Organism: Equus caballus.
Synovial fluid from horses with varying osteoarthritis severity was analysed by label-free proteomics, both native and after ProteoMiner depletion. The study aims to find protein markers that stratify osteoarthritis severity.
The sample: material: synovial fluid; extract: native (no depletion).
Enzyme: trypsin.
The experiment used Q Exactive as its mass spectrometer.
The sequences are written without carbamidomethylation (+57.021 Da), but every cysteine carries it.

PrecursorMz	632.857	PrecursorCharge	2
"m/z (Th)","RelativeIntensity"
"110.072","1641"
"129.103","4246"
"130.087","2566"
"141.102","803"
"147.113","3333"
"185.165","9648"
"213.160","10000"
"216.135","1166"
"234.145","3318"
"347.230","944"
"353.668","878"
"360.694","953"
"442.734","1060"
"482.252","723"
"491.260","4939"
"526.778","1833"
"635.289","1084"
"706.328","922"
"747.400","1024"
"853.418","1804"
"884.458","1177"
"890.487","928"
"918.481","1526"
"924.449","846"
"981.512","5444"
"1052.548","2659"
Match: VLAPHRDELSK
How sure: secure, 99%
Modified residues: none | Formula: C55H93N17O17 | Calculated mass: 1263.6935 Da | Share of listed intensity explained: 91% | Termini: one end was not made by the enzyme
Marked peaks:
110.072	imm. H
129.103	y1-H2O
130.087	y1-NH3
147.113	y1
185.165	a2
213.160	b2
216.135	y2-H2O
234.145	y2
347.230	y3
442.734	y7(2+)
482.252	y8-H2O(2+)
491.260	y8(2+)
526.778	y9(2+)
635.289	internal-PHRDE
747.400	y6
884.458	y7
890.487	a8
918.481	b8
981.512	y8
1052.548	y9